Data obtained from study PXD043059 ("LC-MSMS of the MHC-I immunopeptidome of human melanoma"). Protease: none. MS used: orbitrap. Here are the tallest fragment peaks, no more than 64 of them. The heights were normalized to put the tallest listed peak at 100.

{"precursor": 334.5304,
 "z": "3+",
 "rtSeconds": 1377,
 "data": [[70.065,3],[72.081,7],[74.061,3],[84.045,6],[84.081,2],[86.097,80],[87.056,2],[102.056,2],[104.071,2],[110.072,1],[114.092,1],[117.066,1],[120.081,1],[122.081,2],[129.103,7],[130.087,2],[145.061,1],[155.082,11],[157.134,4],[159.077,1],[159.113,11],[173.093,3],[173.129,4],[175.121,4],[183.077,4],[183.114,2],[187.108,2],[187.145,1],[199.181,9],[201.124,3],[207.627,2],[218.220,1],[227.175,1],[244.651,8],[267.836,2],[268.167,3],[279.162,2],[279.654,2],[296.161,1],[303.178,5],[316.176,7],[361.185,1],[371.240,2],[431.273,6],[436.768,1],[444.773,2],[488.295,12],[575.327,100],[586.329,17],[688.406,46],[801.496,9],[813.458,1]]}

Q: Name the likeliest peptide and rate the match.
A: EAIISGKQR [99%]

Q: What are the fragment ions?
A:
mz,ion
175.121,y1
303.178,y2
431.273,y3
488.295,y4
244.651,y4++
575.327,y5
688.406,y6
801.496,y7
267.836,y7+++
436.768,y8++
207.627,y3-NH3++
279.162,y5-H2O++
279.654,y5-NH3++
183.077,b2-H2O
296.161,b3-H2O
102.056,a1
173.093,a2
117.066,internal-SG-CO
145.061,internal-SG
173.129,internal-IS-CO
183.114,internal-IS-H2O
199.181,internal-II-CO
201.124,internal-IS
227.175,internal-II
84.045,Imm-E-H2O
84.081,Imm-K-NH3
86.097,Imm-L/I